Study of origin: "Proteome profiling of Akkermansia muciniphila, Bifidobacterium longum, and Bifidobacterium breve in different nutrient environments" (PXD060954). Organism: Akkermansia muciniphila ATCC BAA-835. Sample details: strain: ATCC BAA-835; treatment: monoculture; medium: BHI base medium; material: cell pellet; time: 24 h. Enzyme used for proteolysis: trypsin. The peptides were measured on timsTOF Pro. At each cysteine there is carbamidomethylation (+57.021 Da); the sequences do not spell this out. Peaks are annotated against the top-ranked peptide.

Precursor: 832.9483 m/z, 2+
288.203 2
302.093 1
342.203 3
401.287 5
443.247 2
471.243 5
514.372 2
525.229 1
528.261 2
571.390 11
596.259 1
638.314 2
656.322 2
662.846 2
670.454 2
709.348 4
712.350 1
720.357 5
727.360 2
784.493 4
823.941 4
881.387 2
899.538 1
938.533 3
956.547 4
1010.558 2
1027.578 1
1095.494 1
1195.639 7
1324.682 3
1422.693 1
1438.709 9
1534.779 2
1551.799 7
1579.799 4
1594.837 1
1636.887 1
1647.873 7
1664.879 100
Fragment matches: none made
Ranked matches: not identified